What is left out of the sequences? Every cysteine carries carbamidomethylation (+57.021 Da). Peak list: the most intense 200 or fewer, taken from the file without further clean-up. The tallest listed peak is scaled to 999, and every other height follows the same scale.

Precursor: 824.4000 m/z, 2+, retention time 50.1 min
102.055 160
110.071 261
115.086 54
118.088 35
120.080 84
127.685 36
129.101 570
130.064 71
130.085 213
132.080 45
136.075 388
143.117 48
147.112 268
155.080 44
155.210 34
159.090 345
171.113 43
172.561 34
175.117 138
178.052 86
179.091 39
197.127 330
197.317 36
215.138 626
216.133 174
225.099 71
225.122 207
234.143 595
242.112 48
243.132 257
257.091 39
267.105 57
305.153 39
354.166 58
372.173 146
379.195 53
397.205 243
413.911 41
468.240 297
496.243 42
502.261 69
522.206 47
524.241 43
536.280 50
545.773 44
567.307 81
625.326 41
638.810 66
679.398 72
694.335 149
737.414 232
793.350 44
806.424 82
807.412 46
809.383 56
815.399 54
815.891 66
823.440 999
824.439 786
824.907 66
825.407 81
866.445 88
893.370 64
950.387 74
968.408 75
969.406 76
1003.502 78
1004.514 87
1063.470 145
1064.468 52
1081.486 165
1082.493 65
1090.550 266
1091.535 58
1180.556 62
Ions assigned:
y1 +K 147.112
y2 +S 234.143
y3 +Y 397.205
y4 +A 468.240
y5 +V 567.307
y7 +GI 737.414
y8 +E 866.445
y9 +H 1003.502
y9^2 502.261
y10 +S 1090.550
y10^2 545.773
y11^2 +W 638.810
b2 +EL 243.132
b3 +E 372.173
b8 968.408
b9 +I 1081.486
b10 +V 1180.556
y1-H2O 129.101
y1-NH3 130.085
y2-H2O 216.133
y3-H2O 379.195
y12-H2O^2 694.335
b2-H2O 225.122
b3-H2O 354.166
b7-H2O 893.370
b8-H2O 950.387
b9-H2O 1063.470
a1 102.055
a2 215.138
precursor-H2O^2 815.399
precursor-NH3^2 815.891
int GI-CO 143.117
int GI 171.113
int SH 225.099
int HE 267.105
immonium H 110.071
immonium Y 136.075
immonium W 159.090
b8 M+1 969.406
b9-H2O M+1 1064.468
b9 M+1 1082.493
Assignment: ELEWSHEGIVAYSK 0.99
Mods: none | Bond coverage: 12 of 13 | Precursor neutral mass: 1646.785 Da | Residues whose order the peaks leave open: E1-L2

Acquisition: The sample derives from Streptomyces coelicolor A3(2). The sample: strain: A3(2); material: 70S ribosome fraction; genotype: wild type; treatment: untreated. Proteins were proteolysed with trypsin. Fragmentation by HCD; spectra measured on Q Exactive.